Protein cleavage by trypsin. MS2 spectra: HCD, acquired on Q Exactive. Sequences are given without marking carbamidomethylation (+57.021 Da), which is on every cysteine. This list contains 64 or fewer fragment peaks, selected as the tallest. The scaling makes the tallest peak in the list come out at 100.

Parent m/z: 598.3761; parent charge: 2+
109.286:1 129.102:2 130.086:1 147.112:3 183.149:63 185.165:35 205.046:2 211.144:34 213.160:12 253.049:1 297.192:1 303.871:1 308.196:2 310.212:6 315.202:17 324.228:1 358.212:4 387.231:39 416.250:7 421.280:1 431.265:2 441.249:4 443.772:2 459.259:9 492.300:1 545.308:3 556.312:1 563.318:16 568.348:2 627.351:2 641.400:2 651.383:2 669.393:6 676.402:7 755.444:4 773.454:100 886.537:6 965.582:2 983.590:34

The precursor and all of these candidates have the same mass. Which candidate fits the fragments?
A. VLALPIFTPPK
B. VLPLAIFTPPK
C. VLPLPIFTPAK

It's C: VLPLPIFTPAK.

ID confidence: 99%
Annotated peaks:
- 147.112: y1
- 315.202: y3
- 416.250: y4
- 563.318: y5
- 676.402: y6
- 773.454: y7
- 387.231: y7 2+
- 886.537: y8
- 443.772: y8 2+
- 983.590: y9
- 492.300: y9 2+
- 213.160: b2
- 310.212: b3
- 129.102: y1-H2O
- 130.086: y1-NH3
- 297.192: y3-H2O
- 545.308: y5-H2O
- 755.444: y7-H2O
- 965.582: y9-H2O
- 185.165: a2
- 183.149: int. LP-CO
- 211.144: int. LP
- 308.196: int. PLP
- 324.228: int. LPL
- 358.212: int. PIF
- 421.280: int. LPLP
- 459.259: int. PIFT
- 556.312: int. PIFTP
- 568.348: int. PLPIF
- 627.351: int. PIFTPA
- 669.393: int. PLPIFT